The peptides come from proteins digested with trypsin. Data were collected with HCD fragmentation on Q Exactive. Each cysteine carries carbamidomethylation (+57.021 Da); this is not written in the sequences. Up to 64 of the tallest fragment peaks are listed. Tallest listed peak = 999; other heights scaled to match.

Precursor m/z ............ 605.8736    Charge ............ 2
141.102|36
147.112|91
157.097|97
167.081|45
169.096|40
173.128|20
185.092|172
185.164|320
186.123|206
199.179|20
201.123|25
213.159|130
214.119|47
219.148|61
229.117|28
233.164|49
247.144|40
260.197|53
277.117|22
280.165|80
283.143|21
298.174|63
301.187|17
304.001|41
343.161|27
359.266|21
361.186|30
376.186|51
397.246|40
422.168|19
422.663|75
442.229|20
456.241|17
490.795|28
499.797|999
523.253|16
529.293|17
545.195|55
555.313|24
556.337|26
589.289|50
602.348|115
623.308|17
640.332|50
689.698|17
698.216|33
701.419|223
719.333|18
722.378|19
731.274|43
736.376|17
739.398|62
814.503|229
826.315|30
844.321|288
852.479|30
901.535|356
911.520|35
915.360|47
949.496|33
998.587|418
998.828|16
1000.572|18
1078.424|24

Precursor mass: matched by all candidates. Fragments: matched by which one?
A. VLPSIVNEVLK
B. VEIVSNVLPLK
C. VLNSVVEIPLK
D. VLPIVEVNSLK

A

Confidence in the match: 0.99
Annotation: {"y1": 147.11, "int PS-28": 157.10, "int PS-18": 167.08, "int SI-28": 173.13, "int PS": 185.09, "a2": 185.16, "int VN-28": 186.12, "int SI": 201.12, "b2": 213.16, "int VN": 214.12, "int EV": 229.12, "y2": 260.20, "int LPS-18": 280.17, "int LPS": 298.17, "int VNE": 343.16, "y3": 359.27, "b4": 397.25, "int VNEV": 442.23, "int IVNE": 456.24, "y9-18^2": 490.80, "y9^2": 499.80, "y10^2": 556.34, "y5": 602.35, "int PSIVNE": 640.33, "y6": 701.42, "y7": 814.50, "b8": 852.48, "y8": 901.54, "y9": 998.59}